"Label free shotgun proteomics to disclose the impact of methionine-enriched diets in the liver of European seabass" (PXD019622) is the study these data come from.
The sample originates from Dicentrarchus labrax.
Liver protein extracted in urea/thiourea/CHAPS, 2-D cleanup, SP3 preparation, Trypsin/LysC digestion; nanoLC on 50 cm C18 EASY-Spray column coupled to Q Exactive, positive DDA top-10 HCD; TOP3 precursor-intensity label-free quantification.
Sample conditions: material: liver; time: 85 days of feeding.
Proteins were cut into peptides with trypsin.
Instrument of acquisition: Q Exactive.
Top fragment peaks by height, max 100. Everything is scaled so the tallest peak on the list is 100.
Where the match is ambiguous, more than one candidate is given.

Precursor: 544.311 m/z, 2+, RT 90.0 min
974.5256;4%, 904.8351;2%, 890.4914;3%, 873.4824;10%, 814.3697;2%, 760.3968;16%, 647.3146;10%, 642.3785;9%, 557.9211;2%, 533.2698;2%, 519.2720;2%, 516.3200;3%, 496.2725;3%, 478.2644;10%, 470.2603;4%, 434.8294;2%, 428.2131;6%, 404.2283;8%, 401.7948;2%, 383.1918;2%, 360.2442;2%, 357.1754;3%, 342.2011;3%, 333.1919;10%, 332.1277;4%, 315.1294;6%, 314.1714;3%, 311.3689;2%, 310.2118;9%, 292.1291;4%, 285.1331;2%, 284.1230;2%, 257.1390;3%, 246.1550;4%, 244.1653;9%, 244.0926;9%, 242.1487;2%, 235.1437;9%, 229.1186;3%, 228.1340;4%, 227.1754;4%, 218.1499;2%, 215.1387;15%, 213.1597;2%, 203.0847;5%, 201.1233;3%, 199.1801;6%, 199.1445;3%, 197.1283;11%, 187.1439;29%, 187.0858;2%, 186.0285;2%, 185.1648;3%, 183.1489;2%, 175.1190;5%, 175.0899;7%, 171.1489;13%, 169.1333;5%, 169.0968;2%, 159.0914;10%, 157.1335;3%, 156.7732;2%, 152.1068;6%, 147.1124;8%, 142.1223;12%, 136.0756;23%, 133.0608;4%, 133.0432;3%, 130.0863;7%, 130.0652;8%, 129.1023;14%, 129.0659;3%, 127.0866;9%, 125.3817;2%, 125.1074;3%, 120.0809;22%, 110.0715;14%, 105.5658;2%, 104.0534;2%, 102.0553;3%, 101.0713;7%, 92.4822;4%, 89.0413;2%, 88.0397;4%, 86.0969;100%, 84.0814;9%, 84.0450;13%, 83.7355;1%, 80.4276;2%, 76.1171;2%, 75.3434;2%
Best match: LTILNEAWK
How sure: 0.99
Other candidates: none
Elemental formula: C51H82N12O14
Bond coverage: 8 of 8
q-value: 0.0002
Measured neutral mass: 1086.607 Da
Order not shown by the fragments: none
Peaks accounted for: [(86.10, "L/I immonium"), (187.14, "a2"), (760.40, "y6"), (215.14, "b2"), (129.10, "y1-H2O"), (84.05, "E-H2O immonium"), (197.13, "b2-H2O"), (647.31, "y5"), (159.09, "W immonium"), (873.48, "y7"), (333.19, "y2"), (84.08, "K-NH3 immonium"), (310.21, "b3-H2O"), (244.09, "NE internal"), (147.11, "y1"), (404.23, "y3"), (130.09, "y1-NH3"), (199.18, "IL-CO internal"), (315.13, "NEA internal"), (428.21, "LNEA internal"), (470.26, "ILNE internal"), (974.53, "y8"), (228.13, "LN internal"), (227.18, "IL internal"), (102.06, "E immonium"), (357.18, "LNE internal"), (533.27, "y4")]